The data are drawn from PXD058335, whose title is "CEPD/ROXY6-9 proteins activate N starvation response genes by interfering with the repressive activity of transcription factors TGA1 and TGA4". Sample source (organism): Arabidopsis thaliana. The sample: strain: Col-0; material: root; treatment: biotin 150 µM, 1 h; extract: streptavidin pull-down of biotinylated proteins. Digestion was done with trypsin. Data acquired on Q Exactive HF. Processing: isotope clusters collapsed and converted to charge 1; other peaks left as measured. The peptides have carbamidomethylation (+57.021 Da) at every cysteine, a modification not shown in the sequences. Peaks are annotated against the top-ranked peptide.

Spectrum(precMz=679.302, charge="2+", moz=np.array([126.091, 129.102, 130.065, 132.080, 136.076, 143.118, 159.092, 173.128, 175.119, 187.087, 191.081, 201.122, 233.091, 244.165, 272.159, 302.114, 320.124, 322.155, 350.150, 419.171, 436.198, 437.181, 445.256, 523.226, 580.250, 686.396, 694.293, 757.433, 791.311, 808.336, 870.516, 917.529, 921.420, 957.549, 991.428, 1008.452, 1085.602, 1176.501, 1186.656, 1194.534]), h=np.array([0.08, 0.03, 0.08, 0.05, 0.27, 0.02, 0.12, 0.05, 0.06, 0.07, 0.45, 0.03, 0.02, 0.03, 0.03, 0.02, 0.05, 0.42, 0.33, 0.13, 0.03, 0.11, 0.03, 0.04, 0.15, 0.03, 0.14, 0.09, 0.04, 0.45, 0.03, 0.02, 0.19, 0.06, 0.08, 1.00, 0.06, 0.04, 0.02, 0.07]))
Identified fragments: y1 +R = 175.12, y3 +CT = 436.20, y4 +S = 523.23, y5 +G = 580.25, y6 +N = 694.29, y7 +N = 808.34, y8 +I = 921.42, y9 +S = 1008.45, y10 +W = 1194.53, b2 +YW = 350.15, b3 +S = 437.18, y7-NH3 = 791.31, y9-NH3 = 991.43, b3-H2O = 419.17, a2 = 322.16, int(SI-CO) = 173.13, int(SI) = 201.12, imm Y = 136.08, imm W = 159.09
Top hit: YWSINNGSCTR [confident, 99%]
Mods: only the fixed ones; Elemental formula: C57H84N18O19S; Explained intensity: 74%; Cleavages seen: 9 of 10; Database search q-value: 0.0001